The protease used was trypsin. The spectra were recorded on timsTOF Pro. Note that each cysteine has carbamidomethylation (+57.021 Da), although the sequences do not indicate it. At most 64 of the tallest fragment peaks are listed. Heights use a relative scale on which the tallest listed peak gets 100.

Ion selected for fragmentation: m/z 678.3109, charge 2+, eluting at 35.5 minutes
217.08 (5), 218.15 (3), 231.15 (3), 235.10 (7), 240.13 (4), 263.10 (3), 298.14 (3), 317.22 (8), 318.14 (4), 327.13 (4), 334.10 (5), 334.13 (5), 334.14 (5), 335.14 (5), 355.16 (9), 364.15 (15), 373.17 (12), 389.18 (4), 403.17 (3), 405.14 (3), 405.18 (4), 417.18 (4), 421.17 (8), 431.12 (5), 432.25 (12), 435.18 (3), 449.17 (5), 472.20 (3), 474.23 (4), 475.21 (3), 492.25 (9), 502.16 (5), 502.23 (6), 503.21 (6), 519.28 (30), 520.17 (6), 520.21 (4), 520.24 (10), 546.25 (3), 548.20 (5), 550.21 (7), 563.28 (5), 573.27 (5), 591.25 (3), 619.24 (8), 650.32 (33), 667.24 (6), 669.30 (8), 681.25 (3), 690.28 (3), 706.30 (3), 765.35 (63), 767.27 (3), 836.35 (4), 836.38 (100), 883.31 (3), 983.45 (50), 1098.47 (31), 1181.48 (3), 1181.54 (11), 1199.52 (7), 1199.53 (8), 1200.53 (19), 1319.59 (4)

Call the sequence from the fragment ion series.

The precursor at m/z 678.3109 with charge 2+ has a neutral mass of 1354.607 Da.

y fragments, read from the C-terminus, starting with one water and one proton (19.018):
y2 218.15: +199.13 = a gap (could be A + K, in either order)
y3 317.22: +99.07 = V
y4 432.25: +115.03 = D
y5 519.28: +87.03 = S
y6 650.32: +131.04 = M
y7 765.35: +115.03 = D
y8 836.38: +71.03 = A
y9 983.45: +147.07 = F
y10 1098.47: +115.02 = D
y11 1199.52: +101.05 = T
End of the y ladder to MH+: 156.09 = a gap (could be R, or G + V, in either order)

For the b series, read from the N-terminus and start from a proton (1.007):
b? 373.17: +372.16 = possibly W + W
b? 520.24: +147.07 = F
b? 706.30: +186.06 = a gap (could be W, or A + D, or E + G, in either order)

These singly charged ions give only part of the sequence: <156.09>TDFADMSDV<199.13>.

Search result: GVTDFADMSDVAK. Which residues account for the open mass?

156.09 Da is GV, whose residues add up to 156.090.
199.13 Da is AK, whose residues add up to 199.132.
Whole peptide: calculated 1354.607 Da, measured 1354.607.

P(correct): 99%
Fragment matches: TD internal = 217.08 | y2 = 218.15 | b3-H2O = 240.13 | DF internal = 263.10 | y3 = 317.22 | DMS internal = 334.10 | DFA internal = 334.14 | b4-H2O = 355.16 | TDF internal = 364.15 | b4 = 373.17 | y4 = 432.25 | TDFA internal = 435.18 | DFAD internal = 449.17 | a5 = 492.25 | b5-H2O = 502.23 | y5 = 519.28 | b5 = 520.24 | b6-H2O = 573.27 | y6 = 650.32 | precursor-H2O²⁺ = 669.30 | b7 = 706.30 | y7 = 765.35 | y8 = 836.38 | y9 = 983.45 | y10 = 1098.47 | y11 = 1199.52